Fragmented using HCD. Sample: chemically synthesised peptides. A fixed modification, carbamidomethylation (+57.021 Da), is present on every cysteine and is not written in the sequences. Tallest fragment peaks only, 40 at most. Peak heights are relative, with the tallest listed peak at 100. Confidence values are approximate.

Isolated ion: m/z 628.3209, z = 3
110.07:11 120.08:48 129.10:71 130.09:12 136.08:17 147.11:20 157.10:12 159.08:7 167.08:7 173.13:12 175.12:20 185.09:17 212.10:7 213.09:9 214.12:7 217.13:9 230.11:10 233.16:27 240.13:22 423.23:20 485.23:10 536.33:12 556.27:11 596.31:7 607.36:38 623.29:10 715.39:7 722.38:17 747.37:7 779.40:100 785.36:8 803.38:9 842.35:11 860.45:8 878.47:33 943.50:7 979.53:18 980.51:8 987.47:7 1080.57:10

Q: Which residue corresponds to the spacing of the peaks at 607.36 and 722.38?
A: The spacing of 115.02 matches aspartate (D), whose residue mass is 115.03.

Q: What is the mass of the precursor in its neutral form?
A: 1881.941 Da, where the mass equals 3 times (m/z − 1.00728).

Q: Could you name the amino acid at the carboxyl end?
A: Arginine, R.

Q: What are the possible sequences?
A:
1. EKTSGATQTTVGDALFTR	very strong

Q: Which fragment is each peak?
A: imm. F = 120.08; internal VG-28 = 129.10; internal VG = 157.10; y1 = 175.12; internal TQ-18 = 212.10; internal TQ = 230.11; b2-18 = 240.13; y3 = 423.23; b5-18 = 485.23; y4 = 536.33; b6-18 = 556.27; y11-17^2 = 596.31; y5 = 607.36; y6 = 722.38; y7 = 779.40; b8-18 = 785.36; b8 = 803.38; y8-18 = 860.45; y8 = 878.47; y9 = 979.53; b10-18 = 987.47; y10 = 1080.57

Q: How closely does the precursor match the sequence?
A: We calculate m/z 628.3217, so the error is -1.2 ppm.

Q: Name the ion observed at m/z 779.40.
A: m/z 779.40 corresponds to y7, i.e. the last 7 residues (GDALFTR), charge 1+.